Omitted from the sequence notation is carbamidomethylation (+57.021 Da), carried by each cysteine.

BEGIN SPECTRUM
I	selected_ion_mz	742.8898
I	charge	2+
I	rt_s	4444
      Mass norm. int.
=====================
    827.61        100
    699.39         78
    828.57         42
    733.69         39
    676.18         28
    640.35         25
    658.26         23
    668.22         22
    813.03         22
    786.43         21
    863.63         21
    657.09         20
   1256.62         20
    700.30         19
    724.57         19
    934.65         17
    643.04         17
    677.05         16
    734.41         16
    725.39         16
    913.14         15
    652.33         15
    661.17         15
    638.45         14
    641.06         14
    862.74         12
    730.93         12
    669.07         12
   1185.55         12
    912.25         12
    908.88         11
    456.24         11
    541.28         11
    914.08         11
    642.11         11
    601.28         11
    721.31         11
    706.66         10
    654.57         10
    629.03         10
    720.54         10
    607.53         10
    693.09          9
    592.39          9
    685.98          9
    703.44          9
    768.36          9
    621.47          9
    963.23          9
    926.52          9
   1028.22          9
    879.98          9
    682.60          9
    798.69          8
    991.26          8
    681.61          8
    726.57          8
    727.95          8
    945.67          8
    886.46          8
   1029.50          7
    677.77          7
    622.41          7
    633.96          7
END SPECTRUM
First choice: SAQNASLRDLQ[Deamidated]APL (0.65); SAQN[Deamidated]ASLRDLQAPL (0.05)
Observed mass: 1483.765 Da
Interpreted peaks for the leading candidate:
* 657.09 = y6
* 926.52 = y8
* 699.39 = y13 2+
* 1185.55 = b11
* 1256.62 = b12
* 541.28 = b6-H2O
* 733.69 = precursor-H2O 2+

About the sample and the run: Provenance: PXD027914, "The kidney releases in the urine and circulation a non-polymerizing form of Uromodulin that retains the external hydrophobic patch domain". The sample was sourced from Homo sapiens. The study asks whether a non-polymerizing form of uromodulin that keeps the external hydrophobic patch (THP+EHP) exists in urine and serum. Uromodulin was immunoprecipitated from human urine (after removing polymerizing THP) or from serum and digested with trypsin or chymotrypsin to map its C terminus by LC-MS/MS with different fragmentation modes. The sample: method: Orbitrap Fusion Lumos, chymotrypsin digest, CID. Digested with chymotrypsin. Tandem mass spectra were obtained by CID. Fragments were measured at unit resolution, so match them within 0.5 m/z.